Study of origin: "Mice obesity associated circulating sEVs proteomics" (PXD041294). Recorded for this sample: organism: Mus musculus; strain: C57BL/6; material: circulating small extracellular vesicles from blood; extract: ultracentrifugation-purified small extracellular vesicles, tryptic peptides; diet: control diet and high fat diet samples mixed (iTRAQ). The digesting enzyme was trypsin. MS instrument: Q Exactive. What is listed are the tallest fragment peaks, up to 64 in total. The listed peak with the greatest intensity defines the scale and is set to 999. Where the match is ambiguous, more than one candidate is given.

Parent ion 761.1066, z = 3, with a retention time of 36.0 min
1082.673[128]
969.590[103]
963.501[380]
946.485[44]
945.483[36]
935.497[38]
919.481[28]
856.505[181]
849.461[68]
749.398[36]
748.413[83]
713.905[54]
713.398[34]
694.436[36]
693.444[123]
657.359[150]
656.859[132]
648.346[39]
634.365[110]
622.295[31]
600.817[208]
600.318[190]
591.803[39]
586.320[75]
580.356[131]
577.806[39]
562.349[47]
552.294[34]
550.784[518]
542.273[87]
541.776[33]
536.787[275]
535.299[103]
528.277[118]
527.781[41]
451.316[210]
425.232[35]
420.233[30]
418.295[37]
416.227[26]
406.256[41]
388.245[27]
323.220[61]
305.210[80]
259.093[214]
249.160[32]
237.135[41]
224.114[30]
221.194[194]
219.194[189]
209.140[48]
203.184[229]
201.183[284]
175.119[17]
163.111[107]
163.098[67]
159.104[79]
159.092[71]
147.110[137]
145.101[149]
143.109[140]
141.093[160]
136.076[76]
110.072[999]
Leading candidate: [+304.2054]-TEVNTNHVLIYIEK[+304.2054]
Certainty: 99%
Modifications: an iTRAQ 8-plex tag on the N-terminus and an iTRAQ 8-plex tag on K14; Precursor mass error: +1.8 ppm; Explained intensity: 60%; Bonds covered: 13 of 13; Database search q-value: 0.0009; Precursor neutral mass: 2280.298 Da
Fragment annotation: {"110.07": "H immonium", "550.78": "b(7)^2+", "963.50": "b(6)", "451.32": "y(1)", "600.82": "b(8)^2+ iso1", "600.32": "b(8)^2+", "856.51": "y(4)", "657.36": "b(9)^2+ iso1", "656.86": "b(9)^2+", "580.36": "y(2)", "1082.67": "y(6)", "693.44": "y(3)", "634.37": "b(3)", "535.30": "b(2)", "969.59": "y(5)", "542.27": "b(7)-NH3^2+", "748.41": "b(4)", "305.21": "intact tag", "136.08": "Y immonium", "849.46": "b(5)", "713.91": "b(10)^2+ iso1", "209.14": "internal HV-CO", "562.35": "y(2)-H2O", "946.49": "b(6)-NH3", "406.26": "b(1)", "237.14": "internal HV", "648.35": "b(9)-NH3^2+", "591.80": "b(8)-NH3^2+", "945.48": "b(6)-H2O", "713.40": "b(10)^2+", "541.78": "b(7)-H2O^2+"}